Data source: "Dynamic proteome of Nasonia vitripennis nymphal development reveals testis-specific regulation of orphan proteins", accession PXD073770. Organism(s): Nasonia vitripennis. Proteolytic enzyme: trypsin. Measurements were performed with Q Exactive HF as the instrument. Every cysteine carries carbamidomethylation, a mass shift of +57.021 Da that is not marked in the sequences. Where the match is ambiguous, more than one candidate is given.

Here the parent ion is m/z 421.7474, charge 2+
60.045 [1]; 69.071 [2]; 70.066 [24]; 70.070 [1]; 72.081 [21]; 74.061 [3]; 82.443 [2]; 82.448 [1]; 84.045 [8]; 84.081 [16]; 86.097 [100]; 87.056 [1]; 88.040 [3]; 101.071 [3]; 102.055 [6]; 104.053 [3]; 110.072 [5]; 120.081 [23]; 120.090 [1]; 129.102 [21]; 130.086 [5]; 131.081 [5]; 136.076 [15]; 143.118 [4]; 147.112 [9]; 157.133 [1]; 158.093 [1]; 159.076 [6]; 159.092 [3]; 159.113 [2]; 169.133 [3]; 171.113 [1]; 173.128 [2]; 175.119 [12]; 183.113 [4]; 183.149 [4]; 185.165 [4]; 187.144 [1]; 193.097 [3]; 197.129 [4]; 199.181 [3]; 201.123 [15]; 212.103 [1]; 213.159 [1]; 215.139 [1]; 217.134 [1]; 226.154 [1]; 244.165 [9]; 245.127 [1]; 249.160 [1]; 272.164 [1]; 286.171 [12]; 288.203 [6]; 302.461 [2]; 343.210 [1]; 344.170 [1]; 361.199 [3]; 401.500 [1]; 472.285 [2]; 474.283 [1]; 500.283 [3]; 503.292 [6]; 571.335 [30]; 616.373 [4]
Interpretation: SAIPLWR (prob. 0.99)
Elemental formula: C40H63N11O9; Calculated monoisotopic mass: 841.4810 Da; Mass error: -0.9 ppm; Intensity explained: 48%; Backbone bonds with an ion: 5 of 6; Precursor neutral mass: 841.480 Da
Peaks accounted for:
175.119	y1
361.199	y2
474.283	y3
571.335	y4
286.171	y4²⁺
159.076	b2
272.164	b3
158.093	y1-NH3
344.170	y2-NH3
60.045	a1
131.081	a2
244.165	a3
70.066	P immonium
86.097	L/I immonium
159.092	W immonium